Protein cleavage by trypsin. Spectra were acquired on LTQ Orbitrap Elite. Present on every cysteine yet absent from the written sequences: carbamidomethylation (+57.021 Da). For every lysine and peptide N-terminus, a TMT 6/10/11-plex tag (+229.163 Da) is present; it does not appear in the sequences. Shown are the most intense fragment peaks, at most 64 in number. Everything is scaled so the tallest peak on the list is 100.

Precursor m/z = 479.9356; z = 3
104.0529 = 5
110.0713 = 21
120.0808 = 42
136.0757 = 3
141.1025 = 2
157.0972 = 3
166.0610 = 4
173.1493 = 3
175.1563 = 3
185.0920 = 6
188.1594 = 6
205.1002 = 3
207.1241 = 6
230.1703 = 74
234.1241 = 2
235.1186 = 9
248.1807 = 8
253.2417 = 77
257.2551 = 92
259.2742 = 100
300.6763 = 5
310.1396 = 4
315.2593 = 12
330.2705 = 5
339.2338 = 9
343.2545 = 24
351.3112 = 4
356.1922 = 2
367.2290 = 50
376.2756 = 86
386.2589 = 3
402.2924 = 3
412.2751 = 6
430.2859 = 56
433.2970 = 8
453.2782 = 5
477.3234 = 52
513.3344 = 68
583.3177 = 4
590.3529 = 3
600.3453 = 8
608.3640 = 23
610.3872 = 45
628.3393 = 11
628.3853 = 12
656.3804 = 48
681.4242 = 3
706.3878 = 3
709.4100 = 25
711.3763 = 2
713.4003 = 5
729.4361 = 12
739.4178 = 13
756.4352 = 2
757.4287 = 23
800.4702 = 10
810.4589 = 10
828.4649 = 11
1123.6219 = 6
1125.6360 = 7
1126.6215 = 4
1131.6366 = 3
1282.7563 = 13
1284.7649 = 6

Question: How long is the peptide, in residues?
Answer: Number of residues: 8.

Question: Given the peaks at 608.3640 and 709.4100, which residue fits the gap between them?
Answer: The residue mass of threonine (T) is 101.0477, which matches the gap of 101.0460.

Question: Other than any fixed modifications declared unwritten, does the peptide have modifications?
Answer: Nope.

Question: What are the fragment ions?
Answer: {"y1": 376.2756, "y2": 477.3234, "y3": 608.3640, "y4": 709.4100, "y5": 810.4589, "b1": 367.2290, "b3": 628.3393, "y3-18": 590.3529, "b4-18": 711.3763, "b4-18^2": 356.1922, "a1": 339.2338, "a2": 453.2782, "a3": 600.3453, "imm. M": 104.0529, "imm. H": 110.0713, "imm. F": 120.0808, "whole tag": 230.1703}

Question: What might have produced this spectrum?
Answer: HNFTTMTK, 0.99

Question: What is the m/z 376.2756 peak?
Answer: m/z 376.2756 represents y1, namely the last residue (K), charge 1+.

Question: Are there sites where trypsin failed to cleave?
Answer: No site was missed.

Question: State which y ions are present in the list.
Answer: y1, y2, y3, y4 and y5.